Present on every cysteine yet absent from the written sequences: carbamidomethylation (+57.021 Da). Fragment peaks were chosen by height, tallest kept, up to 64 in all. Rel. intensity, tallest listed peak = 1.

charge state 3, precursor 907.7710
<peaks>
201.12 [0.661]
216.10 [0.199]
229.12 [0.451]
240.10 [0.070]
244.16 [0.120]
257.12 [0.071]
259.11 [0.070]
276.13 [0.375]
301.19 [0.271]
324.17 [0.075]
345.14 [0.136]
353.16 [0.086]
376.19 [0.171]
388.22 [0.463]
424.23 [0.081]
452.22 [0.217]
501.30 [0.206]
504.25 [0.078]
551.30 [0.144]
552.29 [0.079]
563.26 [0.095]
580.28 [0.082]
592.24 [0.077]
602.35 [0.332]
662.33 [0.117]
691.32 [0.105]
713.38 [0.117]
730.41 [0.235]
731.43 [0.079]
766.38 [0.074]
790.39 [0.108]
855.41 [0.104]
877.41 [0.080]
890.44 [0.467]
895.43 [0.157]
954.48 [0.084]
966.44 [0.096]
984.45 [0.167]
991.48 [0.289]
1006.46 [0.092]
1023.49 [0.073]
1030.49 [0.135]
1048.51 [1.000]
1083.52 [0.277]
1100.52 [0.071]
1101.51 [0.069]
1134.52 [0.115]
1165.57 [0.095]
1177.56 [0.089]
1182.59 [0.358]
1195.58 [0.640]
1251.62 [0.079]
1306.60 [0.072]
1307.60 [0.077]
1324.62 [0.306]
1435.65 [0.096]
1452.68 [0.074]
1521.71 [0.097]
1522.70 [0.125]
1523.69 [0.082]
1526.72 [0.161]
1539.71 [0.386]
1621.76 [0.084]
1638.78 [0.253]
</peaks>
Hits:
1. DLFQQGASHVVSQEFGTCQTLSGPK | 99%
Chemical formula: C117H181N33O40S
Calculated monoisotopic mass: 2720.2864 Da
Share of listed intensity explained: 81%
Protein: Dipeptidyl peptidase 2 (JEQ12_013353, A0A6P7DT94)
Position in protein: 234-258
Precursor neutral mass: 2720.291 Da
What each peak is: 1048.51 is y10 | 201.12 is a2 | 1195.58 is y11 | 890.44 is y8 | 388.22 is y4 | 229.12 is b2 | 1539.71 is y14 | 276.13 is int. FQ | 1182.59 is b11 | 602.35 is y6 | 1324.62 is y12 | 991.48 is y9 | 1083.52 is b10 | 301.19 is y3 | 1638.78 is y15 | 730.41 is y7 | 501.30 is y5 | 216.10 is int. SQ | 376.19 is b3 | 984.45 is b9 | 1526.72 is b14 | 345.14 is int. SQE | 1030.49 is y10-H2O | 1522.70 is y14-H2O 13C | 244.16 is y2 | 713.38 is y7-NH3 | 1521.71 is y14-H2O | 966.44 is b9-H2O | 1435.65 is y13-NH3 | 1165.57 is b11-NH3 | 1177.56 is y11-H2O | 353.16 is int. GASH | 1621.76 is y15-NH3 | 1251.62 is b12-H2O | 504.25 is b4 | 1307.60 is y12-NH3 | 324.17 is int. SHV | 1452.68 is y13 | 1306.60 is y12-H2O | 257.12 is int. QQ | 1100.52 is y21-H2O²⁺

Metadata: Taxonomy: Ovis aries. Conditions of this sample: strain: hair sheep. The digesting enzyme was trypsin. Instrument used: Q Exactive Plus.